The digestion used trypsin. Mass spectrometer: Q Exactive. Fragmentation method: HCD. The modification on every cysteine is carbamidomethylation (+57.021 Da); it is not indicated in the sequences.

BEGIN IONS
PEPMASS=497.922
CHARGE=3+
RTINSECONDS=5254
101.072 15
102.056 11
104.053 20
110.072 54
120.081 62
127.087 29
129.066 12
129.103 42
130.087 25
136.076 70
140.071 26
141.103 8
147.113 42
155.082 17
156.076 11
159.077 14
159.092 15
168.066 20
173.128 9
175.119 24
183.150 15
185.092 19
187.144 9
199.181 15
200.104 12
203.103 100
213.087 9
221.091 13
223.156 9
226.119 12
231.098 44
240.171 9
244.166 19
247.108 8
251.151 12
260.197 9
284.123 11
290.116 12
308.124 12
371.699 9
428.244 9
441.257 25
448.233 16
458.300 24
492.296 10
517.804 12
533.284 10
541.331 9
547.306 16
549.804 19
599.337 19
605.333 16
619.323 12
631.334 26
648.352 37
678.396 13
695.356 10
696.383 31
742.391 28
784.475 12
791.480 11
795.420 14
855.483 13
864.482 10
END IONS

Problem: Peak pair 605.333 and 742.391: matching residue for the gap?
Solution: The spacing comes out at 137.058. That corresponds to histidine (H), residue mass 137.059.

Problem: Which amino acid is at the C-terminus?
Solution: Lysine, K.

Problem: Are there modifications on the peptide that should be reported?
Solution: The answer is yes: oxidation on M9.

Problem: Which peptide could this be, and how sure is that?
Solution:
* TEYGSVLHM(ox)PTLK	0.99

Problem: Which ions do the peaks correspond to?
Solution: y1 = 147.113, y2 = 260.197, y4 = 458.300, y5 = 605.333, y6 = 742.391, y6^2+ = 371.699, y7 = 855.483, y7^2+ = 428.244, y10^2+ = 549.804, y11^2+ = 631.334, b2 = 231.098, y1-H2O = 129.103, y1-NH3 = 130.087, y5-CH4SO = 541.331, y6-CH4SO = 678.396, y7-CH4SO = 791.480, y10-CH4SO^2+ = 517.804, y11-CH4SO^2+ = 599.337, b2-H2O = 213.087, a2 = 203.103, int. YG = 221.091, int. LH-CO = 223.156, int. LH = 251.151, int. YGS-H2O = 290.116, int. YGS = 308.124, imm. E = 102.056, imm. M = 104.053, imm. H = 110.072, imm. Y = 136.076

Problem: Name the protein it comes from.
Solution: Pleiotropic regulator 1 (PLRG1, A0A1L1RM96, Gallus gallus), residues 50 to 62.